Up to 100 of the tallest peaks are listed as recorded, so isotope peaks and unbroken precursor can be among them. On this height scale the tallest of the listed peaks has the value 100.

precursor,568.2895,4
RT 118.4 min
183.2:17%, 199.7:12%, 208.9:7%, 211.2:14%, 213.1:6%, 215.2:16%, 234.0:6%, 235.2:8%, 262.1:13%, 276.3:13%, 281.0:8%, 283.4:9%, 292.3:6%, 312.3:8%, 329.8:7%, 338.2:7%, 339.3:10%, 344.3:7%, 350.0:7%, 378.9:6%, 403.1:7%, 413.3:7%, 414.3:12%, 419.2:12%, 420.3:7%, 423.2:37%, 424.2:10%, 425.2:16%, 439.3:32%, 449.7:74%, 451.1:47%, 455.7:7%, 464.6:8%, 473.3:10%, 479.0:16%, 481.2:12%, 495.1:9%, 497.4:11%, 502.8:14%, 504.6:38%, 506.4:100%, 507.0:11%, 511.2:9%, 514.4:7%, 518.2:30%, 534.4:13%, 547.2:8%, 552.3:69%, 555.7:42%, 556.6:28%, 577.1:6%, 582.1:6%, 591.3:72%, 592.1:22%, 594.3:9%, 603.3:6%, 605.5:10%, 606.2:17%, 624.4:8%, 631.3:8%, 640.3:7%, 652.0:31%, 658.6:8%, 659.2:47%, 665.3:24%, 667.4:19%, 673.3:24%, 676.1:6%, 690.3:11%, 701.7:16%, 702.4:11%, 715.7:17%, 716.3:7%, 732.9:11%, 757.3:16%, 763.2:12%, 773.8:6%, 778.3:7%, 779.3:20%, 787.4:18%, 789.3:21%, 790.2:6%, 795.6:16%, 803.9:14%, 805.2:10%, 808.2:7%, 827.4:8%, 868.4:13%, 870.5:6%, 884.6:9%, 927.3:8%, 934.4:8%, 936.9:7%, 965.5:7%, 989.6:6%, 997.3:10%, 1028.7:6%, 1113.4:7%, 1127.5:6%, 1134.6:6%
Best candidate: (+42.01)-RNDYVHALVAYFNIEFTR
Probability correct: 0.80
Precursor neutral mass: 2269.129 Da
Fragment ions: b6²⁺ = 414.3 | y3 = 423.2 | y3 13C = 424.2 | b7²⁺ = 449.7 | b8²⁺ = 506.4 | y4 = 552.3 | b9²⁺ = 555.7 | b10²⁺ or b4 = 591.3 | y5 = 665.3 | b5-NH3 or b11²⁺ = 673.3 | b5 = 690.3 | y6 = 779.3 | b6 = 827.4

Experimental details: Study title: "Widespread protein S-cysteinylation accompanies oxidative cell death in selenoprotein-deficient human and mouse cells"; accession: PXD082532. The study's record names Homo sapiens and Mus musculus. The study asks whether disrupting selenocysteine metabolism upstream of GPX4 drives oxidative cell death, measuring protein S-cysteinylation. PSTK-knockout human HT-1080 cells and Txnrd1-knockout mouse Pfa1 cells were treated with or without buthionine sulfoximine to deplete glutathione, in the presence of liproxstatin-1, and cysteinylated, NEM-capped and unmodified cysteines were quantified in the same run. Recorded for this sample: extract: in-gel tryptic digest. Protein digestion was performed with trypsin. MS2 spectra: HCD, acquired on Orbitrap Fusion Lumos. Fragments were measured at unit resolution, so match them within 0.5 m/z.